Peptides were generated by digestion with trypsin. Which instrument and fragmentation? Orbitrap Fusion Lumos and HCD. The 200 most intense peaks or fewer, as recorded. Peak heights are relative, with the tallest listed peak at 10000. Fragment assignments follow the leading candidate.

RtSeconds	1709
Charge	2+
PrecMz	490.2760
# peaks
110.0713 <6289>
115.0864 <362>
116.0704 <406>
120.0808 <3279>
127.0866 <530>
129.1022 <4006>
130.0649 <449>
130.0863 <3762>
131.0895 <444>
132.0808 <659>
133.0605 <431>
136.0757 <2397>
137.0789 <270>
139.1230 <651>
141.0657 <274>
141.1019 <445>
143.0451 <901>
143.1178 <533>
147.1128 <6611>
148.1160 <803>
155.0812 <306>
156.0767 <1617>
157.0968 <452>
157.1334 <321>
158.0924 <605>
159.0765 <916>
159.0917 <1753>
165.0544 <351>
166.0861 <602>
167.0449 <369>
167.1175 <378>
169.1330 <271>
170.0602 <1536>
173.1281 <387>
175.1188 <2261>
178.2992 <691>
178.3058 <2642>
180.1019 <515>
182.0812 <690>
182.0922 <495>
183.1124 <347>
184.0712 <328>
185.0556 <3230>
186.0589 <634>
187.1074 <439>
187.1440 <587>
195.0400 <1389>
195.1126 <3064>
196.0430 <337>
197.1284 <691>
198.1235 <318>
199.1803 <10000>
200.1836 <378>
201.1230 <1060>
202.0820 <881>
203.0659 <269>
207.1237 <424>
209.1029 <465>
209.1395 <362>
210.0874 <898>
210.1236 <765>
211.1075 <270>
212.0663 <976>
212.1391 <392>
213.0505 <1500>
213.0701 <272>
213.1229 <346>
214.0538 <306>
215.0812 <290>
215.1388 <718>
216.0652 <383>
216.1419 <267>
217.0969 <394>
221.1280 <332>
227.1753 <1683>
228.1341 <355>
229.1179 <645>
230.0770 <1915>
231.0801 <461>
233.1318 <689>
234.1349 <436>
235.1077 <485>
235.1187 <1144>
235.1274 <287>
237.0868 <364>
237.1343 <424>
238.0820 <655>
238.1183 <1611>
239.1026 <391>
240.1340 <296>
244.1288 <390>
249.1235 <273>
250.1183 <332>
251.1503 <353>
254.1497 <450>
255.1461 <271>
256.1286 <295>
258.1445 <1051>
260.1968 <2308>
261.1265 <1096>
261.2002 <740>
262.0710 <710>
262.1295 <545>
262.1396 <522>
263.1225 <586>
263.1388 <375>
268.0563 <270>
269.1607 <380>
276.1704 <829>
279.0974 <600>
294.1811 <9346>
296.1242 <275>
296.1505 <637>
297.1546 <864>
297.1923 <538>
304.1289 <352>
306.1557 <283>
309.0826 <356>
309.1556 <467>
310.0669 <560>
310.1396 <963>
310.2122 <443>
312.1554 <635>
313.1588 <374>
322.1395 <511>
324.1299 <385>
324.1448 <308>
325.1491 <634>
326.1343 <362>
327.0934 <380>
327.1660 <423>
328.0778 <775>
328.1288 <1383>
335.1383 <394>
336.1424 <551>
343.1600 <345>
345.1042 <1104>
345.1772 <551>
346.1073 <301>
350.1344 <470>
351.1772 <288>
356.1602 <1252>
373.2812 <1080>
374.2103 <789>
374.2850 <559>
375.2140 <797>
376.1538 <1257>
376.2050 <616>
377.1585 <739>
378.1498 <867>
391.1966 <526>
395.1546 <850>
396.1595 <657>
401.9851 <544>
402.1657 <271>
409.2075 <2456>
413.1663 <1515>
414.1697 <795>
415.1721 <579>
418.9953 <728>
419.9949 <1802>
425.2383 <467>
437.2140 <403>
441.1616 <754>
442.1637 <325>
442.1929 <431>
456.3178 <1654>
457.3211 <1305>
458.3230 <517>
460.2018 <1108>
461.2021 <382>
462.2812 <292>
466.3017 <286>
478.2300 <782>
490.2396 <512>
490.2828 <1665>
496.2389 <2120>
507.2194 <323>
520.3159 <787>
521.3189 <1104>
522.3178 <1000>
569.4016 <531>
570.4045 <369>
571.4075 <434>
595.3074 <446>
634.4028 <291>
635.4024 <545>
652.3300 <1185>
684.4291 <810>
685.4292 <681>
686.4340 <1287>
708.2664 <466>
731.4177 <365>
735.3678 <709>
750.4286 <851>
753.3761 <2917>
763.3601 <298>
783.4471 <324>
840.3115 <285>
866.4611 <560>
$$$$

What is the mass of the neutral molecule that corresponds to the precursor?
Using (m/z − 1.00728) × 2, the mass is 978.537 Da.

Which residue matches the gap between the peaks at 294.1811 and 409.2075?
A difference of 115.0264 is observed; it matches asparagine (N) with deamidation, residue mass 115.0269.

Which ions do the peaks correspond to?
147.11 is y1 | 294.18 is y2 | 409.21 is y3 | 496.24 is y4 | 595.31 is y5 | 652.33 is y6 | 753.38 is y7 | 866.46 is y8 | 227.18 is b2 | 129.10 is y1-H2O | 130.09 is y1-NH3 | 276.17 is y2-H2O | 391.20 is y3-H2O | 478.23 is y4-H2O | 735.37 is y7-H2O | 310.21 is b3-H2O | 466.30 is b5-H2O | 199.18 is a2 | 240.13 is int(TGV-H2O) | 244.13 is int(GVS) | 258.14 is int(TGV) | 345.18 is int(TGVS) | 350.13 is int(SN(deam)F) | 120.08 is F immonium | 131.09 is y1-NH3 M+1 | 148.12 is y1 M+1 | 200.18 is a2 M+1

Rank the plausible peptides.
#1 IITGVSN(deam)FK [confident, 99%]